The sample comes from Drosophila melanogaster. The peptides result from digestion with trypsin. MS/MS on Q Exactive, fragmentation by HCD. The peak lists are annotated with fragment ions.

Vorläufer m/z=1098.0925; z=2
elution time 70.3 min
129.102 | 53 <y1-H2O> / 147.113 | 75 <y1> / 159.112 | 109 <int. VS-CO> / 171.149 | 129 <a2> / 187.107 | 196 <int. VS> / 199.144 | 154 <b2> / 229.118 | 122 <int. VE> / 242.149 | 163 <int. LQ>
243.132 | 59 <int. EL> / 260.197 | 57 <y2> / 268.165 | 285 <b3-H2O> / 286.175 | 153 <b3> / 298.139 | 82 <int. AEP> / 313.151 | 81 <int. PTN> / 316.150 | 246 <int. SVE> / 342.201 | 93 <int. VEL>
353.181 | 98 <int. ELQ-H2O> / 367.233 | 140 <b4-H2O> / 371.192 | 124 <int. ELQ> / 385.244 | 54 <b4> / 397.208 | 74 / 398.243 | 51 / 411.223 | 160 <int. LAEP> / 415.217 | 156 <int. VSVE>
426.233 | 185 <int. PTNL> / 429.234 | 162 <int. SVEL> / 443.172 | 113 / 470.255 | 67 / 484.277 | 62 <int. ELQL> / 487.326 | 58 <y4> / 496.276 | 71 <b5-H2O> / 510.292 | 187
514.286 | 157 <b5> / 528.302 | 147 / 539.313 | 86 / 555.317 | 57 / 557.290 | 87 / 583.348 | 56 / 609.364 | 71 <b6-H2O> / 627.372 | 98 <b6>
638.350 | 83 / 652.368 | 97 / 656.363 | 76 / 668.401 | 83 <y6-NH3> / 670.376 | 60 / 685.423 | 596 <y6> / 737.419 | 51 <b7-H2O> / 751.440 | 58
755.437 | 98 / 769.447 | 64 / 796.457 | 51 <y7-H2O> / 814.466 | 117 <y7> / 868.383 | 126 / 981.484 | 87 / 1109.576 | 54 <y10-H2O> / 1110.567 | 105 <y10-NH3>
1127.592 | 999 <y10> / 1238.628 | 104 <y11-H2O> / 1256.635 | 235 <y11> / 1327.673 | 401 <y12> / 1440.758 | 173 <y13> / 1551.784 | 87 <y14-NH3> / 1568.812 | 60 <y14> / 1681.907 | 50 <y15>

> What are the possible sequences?
VVSVELQLAEPSEEPTNLIK, probability 99%

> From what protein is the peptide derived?
Protein Shroom (Shrm, A1Z9P3), residues 1381 to 1400; the same sequence is also encoded elsewhere (other genes: 1).

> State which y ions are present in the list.
y1, y2, y4, y6, y7, y10, y11, y12, y13, y14 and y15.